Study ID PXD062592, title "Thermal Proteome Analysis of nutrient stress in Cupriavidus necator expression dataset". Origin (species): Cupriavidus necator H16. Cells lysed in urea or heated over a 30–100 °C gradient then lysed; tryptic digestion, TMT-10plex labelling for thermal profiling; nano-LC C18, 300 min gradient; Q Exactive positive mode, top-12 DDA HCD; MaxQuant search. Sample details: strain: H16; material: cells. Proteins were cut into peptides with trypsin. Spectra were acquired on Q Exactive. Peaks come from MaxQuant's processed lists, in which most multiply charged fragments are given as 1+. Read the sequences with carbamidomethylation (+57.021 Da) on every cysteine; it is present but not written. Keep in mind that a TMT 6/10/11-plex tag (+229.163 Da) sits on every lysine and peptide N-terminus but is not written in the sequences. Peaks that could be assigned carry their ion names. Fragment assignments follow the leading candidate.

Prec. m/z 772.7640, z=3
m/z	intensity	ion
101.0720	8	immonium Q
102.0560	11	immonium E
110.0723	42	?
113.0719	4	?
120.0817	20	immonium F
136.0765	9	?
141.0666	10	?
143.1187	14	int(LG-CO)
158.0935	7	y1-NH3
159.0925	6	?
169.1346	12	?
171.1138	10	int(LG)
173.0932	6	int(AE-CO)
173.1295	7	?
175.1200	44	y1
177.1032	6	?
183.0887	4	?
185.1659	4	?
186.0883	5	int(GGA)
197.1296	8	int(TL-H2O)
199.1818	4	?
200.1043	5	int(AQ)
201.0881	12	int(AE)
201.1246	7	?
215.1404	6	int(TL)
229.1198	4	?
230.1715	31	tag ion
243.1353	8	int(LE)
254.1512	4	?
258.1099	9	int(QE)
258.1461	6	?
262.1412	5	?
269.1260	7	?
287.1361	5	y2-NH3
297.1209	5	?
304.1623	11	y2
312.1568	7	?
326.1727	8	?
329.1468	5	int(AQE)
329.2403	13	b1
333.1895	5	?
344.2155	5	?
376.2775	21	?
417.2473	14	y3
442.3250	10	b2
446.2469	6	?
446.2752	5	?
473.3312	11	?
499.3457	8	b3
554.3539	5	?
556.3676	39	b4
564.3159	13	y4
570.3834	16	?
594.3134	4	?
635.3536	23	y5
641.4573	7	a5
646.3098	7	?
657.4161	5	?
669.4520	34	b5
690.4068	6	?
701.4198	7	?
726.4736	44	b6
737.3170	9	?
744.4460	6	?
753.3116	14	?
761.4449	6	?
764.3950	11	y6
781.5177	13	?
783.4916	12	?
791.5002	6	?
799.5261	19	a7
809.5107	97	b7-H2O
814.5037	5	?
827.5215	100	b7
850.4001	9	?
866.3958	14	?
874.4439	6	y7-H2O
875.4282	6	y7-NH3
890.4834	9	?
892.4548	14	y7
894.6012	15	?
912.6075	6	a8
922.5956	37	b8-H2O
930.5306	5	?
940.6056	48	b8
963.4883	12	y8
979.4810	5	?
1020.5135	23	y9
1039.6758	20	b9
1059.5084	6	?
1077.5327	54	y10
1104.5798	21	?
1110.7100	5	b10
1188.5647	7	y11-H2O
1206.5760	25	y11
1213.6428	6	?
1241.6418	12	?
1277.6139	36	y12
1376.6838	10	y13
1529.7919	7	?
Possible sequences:
- VLGGLGTLVAEGGAQEAFLER 99%
PTMs: only the fixed ones
Formula: C100[13C]4H171N26[15N]O32
Theoretical neutral mass: 2315.2688 Da
Intensity explained: 68%
Cleavages seen: 20 of 20
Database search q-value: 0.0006
Species: Cupriavidus necator
Observed mass: 2315.270 Da